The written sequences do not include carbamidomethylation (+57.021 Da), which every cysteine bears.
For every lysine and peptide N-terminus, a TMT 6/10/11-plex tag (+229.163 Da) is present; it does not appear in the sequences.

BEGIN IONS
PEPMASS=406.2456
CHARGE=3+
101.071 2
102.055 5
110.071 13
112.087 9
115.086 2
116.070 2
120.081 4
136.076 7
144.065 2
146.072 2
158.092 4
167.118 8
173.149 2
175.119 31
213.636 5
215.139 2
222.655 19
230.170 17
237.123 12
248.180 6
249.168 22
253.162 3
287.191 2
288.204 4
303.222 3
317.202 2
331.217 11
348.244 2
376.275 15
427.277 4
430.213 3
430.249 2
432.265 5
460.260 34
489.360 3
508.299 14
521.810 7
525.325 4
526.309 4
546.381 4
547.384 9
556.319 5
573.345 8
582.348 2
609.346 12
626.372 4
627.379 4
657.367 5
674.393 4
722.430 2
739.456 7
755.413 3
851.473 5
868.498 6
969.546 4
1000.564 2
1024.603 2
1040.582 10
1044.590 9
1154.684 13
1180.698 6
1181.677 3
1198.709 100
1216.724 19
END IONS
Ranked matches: {"TIAEERLR": 0.99}
Modified residues: only the fixed ones
Chemical formula: C49[13C]4H94N15[15N]O16
Calculated monoisotopic mass: 1215.7138 Da
Matched intensity: 29%
Backbone bonds with an ion: 5 of 7
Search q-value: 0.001
Peak labels:
y1: 175.119
y2: 288.204
y3 2+: 222.655
y4: 573.345
b1: 331.217
b7 2+: 521.810
y1-NH3: 158.092
y3-NH3: 427.277
y4-NH3: 556.319
y7-H2O: 868.498
b4-H2O: 626.372
b5-H2O: 755.413
b7-H2O: 1024.603
a1: 303.222
prec: 1216.724
Imm-E: 102.055
Imm-R-NH3: 112.087
whole tag: 230.170

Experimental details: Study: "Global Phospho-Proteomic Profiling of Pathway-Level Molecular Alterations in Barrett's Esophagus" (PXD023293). The sample under study is from Homo sapiens. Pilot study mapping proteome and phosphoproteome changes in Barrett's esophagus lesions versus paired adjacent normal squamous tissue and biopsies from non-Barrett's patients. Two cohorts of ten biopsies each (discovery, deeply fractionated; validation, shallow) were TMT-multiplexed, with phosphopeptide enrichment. Recorded for this sample: material: esophageal biopsy; multiplexed: Barrett's esophagus, paired adjacent normal and non-Barrett's control biopsies. The digest was prepared with trypsin. The mass spectrometer used for acquisition was Q Exactive HF-X. These are deconvoluted peaks, so an ion of higher charge, the precursor included, can appear at its 1+ m/z.